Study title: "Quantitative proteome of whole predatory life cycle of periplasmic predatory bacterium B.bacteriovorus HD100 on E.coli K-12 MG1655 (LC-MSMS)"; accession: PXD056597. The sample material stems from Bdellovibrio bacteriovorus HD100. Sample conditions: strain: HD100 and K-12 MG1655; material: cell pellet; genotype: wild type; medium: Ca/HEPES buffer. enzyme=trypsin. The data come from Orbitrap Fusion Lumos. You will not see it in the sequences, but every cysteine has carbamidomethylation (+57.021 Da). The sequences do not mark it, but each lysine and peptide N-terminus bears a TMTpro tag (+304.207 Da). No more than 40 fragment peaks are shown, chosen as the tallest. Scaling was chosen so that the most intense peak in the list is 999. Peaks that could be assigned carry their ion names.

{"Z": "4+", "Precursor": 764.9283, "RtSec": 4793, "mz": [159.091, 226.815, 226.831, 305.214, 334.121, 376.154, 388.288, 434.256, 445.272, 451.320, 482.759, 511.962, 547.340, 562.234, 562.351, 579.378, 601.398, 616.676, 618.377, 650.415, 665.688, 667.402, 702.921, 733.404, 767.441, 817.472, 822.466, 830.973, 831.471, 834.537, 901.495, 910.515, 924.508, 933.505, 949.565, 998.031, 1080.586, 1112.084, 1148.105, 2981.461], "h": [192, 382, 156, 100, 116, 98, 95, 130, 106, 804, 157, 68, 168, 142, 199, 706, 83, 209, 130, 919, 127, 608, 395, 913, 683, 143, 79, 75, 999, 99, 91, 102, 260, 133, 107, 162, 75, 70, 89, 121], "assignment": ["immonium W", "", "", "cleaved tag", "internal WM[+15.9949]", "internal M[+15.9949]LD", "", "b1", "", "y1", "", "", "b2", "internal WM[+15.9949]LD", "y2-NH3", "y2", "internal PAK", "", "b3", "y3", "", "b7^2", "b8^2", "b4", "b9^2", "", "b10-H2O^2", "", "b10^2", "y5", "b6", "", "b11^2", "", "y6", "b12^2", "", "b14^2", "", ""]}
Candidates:
1. EIADPAKAEQWM[+15.9949]LDALAQK (confidence 65%)
2. EIADPAKAEQWM[+15.9949]IDALAQK (confidence 35%)
Precursor neutral mass: 3055.684 Da